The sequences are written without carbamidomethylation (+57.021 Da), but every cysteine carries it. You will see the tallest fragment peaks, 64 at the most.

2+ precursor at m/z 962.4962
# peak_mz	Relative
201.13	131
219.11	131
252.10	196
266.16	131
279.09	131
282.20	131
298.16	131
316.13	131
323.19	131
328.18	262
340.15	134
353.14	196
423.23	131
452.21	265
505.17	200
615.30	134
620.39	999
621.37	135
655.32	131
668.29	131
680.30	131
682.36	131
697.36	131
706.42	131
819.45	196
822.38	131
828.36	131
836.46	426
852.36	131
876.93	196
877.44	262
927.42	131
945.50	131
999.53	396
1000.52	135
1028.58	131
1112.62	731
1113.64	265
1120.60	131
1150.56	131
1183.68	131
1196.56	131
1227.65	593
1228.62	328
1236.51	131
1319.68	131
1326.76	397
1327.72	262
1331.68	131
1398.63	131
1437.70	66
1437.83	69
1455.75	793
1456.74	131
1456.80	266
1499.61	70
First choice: GNPTVEVDLYTDKGLFR [strong, 90%]
Formula: C86H134N22O28
Monoisotopic mass: 1922.9738 Da
Bonds covered: 6 of 16
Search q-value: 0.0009
Precursor neutral mass: 1922.978 Da
Marked peaks:
- y5, 620.39
- y12, 1455.75
- y9, 1112.62
- y10, 1227.65
- y7, 836.46
- y8, 999.53
- b5-17, 452.21
- b3-17, 252.10
- b7, 697.36

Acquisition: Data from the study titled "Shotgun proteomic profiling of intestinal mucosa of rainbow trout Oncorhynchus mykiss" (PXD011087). The sample was sourced from Oncorhynchus mykiss. Experimental condition: material: posterior intestinal mucosa; treatment: Yersinia ruckeri biotype 2 (A7959-11) bath exposure; time: 3 days post exposure; extract: FASP tryptic digest. The proteins underwent trypsin digestion. The mass spectrometer used for acquisition was TripleTOF 5600.